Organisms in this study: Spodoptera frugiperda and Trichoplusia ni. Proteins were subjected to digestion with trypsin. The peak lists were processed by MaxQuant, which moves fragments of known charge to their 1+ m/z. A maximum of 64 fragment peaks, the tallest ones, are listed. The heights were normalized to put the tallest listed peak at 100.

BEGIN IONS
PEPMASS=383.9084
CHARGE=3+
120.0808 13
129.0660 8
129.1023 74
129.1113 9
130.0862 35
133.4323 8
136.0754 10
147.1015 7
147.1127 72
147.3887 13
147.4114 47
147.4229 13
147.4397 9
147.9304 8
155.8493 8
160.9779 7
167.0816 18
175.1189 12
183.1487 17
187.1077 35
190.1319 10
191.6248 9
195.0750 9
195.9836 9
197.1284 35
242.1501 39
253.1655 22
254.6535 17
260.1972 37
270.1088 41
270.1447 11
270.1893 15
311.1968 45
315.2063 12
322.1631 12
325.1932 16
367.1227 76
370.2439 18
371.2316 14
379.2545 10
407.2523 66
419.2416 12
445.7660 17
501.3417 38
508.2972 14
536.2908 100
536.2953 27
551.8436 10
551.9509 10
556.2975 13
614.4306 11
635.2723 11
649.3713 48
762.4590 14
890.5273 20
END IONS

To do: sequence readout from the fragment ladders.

Precursor (3+) at m/z 383.9084: neutral mass 1148.703 Da.

Starting from water plus a proton (19.018), the y series reads from the C-terminus:
y1 147.1127: +128.0949 = K
y2 260.1972: +113.0845 = L/I
y4 501.3417: +241.1445 = possibly L/I + Q (order not shown)
y5 614.4306: +113.0889 = L/I
Intact peptide (MH+) less the final y ion: 535.28 = a gap (residues unknown)

b series, N-terminal end first, starting from the mass of a proton (1.007):
b2 270.1893: +269.1820 = possibly L/I + R (order not shown)
b3 407.2523: +137.0630 = H
b4 536.2953: +129.0430 = E
b5 649.3713: +113.0760 = L/I
b6 762.4590: +113.0877 = L/I
b7 890.5273: +128.0683 = Q
(MH+ - H2O) less the final b ion: 241.17 = possibly K + L/I (order not shown)

That gives {269.1820}HELLQLK; these steps do not settle the rest. L = Leu or Ile.

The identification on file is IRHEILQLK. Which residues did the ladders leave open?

The gap of 269.1820 is IR, calculated 269.185.
Total: 1148.703 Da calculated, 1148.703 Da from the precursor.

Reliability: 0.99
Ions assigned: 147.1127 (y1 +K) | 260.1972 (y2 +L) | 501.3417 (y4 +LQ) | 614.4306 (y5 +I) | 270.1893 (b2 +IR) | 407.2523 (b3 +H) | 536.2953 (b4 +E) | 649.3713 (b5 +I) | 325.1932 (b5(2+)) | 762.4590 (b6 +L) | 890.5273 (b7 +Q) | 445.7660 (b7(2+)) | 129.1023 (y1-H2O) | 130.0862 (y1-NH3) | 370.2439 (y3-H2O) | 371.2316 (y3-NH3) | 253.1655 (b2-NH3) | 379.2545 (a3) | 508.2972 (a4)